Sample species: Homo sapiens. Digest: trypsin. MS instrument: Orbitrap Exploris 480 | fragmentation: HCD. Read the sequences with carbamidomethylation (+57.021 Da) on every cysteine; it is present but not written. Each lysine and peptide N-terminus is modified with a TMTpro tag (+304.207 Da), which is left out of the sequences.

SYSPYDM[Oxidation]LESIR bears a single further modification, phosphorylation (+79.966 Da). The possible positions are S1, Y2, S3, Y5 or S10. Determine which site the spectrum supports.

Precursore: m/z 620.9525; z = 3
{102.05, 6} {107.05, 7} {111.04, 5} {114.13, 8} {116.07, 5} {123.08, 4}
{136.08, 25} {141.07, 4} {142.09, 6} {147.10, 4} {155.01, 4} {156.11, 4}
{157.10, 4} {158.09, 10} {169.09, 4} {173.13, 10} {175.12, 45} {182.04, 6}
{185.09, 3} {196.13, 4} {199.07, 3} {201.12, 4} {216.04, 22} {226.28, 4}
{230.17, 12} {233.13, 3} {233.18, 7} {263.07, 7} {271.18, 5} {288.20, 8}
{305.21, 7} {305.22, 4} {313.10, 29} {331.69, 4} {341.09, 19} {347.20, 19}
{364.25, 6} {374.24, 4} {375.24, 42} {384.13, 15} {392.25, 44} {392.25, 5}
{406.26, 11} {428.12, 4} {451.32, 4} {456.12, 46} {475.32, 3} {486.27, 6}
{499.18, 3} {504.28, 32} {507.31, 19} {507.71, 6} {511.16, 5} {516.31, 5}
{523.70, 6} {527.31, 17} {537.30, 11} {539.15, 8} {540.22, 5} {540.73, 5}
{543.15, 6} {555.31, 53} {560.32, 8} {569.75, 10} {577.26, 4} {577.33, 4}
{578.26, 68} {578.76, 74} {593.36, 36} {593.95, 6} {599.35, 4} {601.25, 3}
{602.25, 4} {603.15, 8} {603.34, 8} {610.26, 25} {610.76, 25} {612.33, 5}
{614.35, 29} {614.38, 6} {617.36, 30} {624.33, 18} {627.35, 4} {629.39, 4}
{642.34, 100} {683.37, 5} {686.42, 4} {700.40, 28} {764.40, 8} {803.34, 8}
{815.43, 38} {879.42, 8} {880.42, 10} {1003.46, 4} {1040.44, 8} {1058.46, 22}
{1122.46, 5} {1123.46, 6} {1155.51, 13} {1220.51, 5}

The fragment evidence, y_9^2 at 610.26, b_3 at 642.34 and y_8 at 1122.46, agrees with Y5 but not with S3. A fit to b_2 at 555.31, y_9^2 at 610.26 and b_3 at 642.34 is obtained with Y5 and not with Y2. Y5 accounts for b_1 at 392.25, b_2 at 555.31 and b_3 at 642.34, which S1 cannot do. The modification resides on Y5; written in full, SYSPY[Phospho]DM[Oxidation]LESIR.

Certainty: confident, 99%
Ion assignments: 175.12 y_1, 288.20 y_2, 375.24 y_3, 504.28 y_4, 617.36 y_5, 764.40 y_6, 879.42 y_7, 1122.46 y_8, 610.26 y_9^2, 392.25 b_1, 555.31 b_2, 642.34 b_3, 158.09 y_1-17, 271.18 y_2-17, 486.27 y_4-18, 599.35 y_5-18, 700.40 y_6-64, 815.43 y_7-64, 1058.46 y_8-64, 1155.51 y_9-64, 578.26 y_9-64^2, 601.25 y_9-18^2, 537.30 b_2-18, 624.33 b_3-18, 364.25 a_1, 527.31 a_2, 614.35 a_3, 428.12 internal-SPY[Phospho], 456.12 internal-PY[Phospho]D, 543.15 internal-SPY[Phospho]D, 603.15 internal-PY[Phospho]DM[Oxidation], 102.05 immonium E, 136.08 immonium Y, 216.04 immonium Y(ph), 305.21 tag ion, 578.76 y_9-64^2 13C, 610.76 y_9^2 13C, 1123.46 y_8 13C